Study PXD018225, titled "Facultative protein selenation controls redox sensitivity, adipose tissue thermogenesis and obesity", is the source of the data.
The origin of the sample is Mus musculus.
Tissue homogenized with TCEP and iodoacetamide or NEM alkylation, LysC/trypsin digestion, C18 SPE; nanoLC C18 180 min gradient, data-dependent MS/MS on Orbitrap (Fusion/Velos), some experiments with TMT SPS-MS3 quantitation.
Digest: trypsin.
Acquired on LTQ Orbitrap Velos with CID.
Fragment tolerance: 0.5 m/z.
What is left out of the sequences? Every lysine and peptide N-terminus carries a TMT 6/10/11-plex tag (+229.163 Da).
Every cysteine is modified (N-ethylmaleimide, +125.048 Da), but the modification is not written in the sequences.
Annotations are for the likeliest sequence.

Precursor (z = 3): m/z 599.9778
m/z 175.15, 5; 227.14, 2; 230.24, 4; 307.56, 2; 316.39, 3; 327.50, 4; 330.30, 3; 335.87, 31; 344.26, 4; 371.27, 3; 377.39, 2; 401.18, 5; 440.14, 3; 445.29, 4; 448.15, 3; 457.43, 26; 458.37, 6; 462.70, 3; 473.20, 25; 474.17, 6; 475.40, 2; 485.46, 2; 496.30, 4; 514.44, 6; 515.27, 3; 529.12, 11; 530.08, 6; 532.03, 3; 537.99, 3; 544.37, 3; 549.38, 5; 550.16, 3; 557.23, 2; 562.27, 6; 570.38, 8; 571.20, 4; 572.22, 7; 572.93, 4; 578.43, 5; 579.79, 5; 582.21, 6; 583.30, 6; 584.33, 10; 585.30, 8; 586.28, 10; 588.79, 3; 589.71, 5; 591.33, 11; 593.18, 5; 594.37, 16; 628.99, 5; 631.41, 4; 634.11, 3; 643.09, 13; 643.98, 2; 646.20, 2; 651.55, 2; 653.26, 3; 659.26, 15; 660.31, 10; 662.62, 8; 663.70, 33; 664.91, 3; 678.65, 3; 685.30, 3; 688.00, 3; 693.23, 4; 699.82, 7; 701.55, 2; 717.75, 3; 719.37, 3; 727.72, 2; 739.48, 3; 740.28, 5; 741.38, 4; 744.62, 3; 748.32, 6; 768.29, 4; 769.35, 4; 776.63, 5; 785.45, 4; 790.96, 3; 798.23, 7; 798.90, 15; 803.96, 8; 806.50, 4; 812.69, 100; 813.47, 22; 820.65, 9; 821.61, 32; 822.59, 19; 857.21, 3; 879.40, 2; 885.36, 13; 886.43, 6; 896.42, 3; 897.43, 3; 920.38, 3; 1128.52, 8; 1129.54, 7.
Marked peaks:
812.69 b11^2
663.70 y10^2
335.87 y5^2
457.43 y7^2
473.20 b2
594.37 parent-H2O^3
659.26 b3
885.36 b5
643.09 b8^2
1128.52 b7
570.38 y9^2
886.43 b5 iso1
474.17 b2 iso1
175.15 y1
401.18 y3
344.26 b1
785.45 y6
Assignment: NEWPEQDRLPER
Reliability: 99%
Also possible: none in contention
PTMs: only the fixed ones
Theoretical neutral mass: 1796.9009 Da
Precursor mass error: +6.0 ppm
Share of listed intensity explained: 43%
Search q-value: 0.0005
Organism: Mus musculus
Neutral mass: 1796.912 Da
Order taken from the database: P4-E5, P10-E11